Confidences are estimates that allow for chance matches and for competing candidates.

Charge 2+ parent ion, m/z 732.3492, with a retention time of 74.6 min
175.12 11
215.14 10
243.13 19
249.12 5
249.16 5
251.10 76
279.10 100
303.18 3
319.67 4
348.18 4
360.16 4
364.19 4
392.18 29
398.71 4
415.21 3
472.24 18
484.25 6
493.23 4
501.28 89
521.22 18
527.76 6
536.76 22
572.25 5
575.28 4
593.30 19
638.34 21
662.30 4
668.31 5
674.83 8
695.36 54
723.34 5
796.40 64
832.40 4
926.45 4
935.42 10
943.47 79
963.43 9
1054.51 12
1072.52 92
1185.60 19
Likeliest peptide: DYIEFTGHPTQR [high]
Modifications: none; Calculated monoisotopic mass: 1462.6841 Da; Error: -0.2 ppm; Share of listed intensity explained: 95%; Cleavages seen: 10 of 11; Protein: cysteine desulfurase (nifS2, O66947); Neutral mass: 1462.684 Da; Peptide ends: one end was not made by the enzyme; Order not shown by the fragments: P9-T10
Peak labels: 279.10 b2, 1072.52 y9, 501.28 y4, 943.47 y8, 251.10 a2, 796.40 y7, 695.36 y6, 392.18 b3, 536.76 y9 2+, 638.34 y5, 1185.60 y10, 593.30 y10 2+, 243.13 internal-IE, 521.22 b4, 472.24 y8 2+, 1054.51 y9-H2O, 175.12 y1, 935.42 a8, 215.14 internal-IE-CO, 963.43 b8, 674.83 y11 2+, 527.76 y9-H2O 2+, 484.25 y4-NH3, 249.12 internal-FT, 723.34 parent-H2O 2+, 926.45 y8-NH3, 398.71 y7 2+, 364.19 a3, 348.18 y6 2+, 303.18 y2

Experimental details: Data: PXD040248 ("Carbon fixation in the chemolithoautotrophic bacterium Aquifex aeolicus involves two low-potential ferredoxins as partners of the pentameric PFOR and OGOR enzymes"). organism=Aquifex aeolicus. Conditions of this sample: strain: VF5; material: cells; medium: SME mineral medium with thiosulfate under H2/CO2; time: late exponential phase; extract: total protein extract (5% SDS), S-Trap digestion. Proteins were cut into peptides with trypsin. Which instrument and fragmentation? Q Exactive and HCD.